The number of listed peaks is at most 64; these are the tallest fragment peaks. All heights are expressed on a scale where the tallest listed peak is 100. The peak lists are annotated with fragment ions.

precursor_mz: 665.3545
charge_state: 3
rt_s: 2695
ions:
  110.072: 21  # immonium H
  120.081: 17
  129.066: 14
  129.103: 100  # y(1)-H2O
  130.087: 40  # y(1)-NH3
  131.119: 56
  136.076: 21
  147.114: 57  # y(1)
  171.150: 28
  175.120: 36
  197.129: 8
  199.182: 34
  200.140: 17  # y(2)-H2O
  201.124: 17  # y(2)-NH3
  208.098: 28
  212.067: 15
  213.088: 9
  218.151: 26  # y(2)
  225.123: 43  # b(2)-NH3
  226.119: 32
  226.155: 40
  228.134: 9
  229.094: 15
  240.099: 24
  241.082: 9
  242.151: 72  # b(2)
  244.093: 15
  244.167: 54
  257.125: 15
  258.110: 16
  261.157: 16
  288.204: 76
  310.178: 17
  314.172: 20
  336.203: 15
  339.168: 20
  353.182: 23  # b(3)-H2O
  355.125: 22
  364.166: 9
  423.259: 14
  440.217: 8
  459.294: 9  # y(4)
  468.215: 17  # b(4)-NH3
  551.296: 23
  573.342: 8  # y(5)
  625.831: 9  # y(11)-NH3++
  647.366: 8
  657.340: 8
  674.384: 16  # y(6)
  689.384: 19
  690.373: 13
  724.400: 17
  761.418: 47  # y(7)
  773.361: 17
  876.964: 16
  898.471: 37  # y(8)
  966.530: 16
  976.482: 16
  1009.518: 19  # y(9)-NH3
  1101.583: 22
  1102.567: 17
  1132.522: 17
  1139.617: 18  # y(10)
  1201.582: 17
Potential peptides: {"LQENLQQLQHSTNQLAK as its M+1 isotope": "50%", "LQENLQ[Deamidated]QLQHSTNQLAK": "15%", "LQEN[Deamidated]LQQLQHSTNQLAK": "10%", "LQENLQQ[Deamidated]LQHSTNQLAK": "10%"}
Protein: Syntaxin-12 (STX12, Q86Y82); Position in protein: 59-75; Protein's organism: Homo sapiens; Neutral mass: 1993.042 Da (M+1 peak)

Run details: The analysed material came from Homo sapiens. Cleaved with trypsin. Precursor fragmentation: HCD.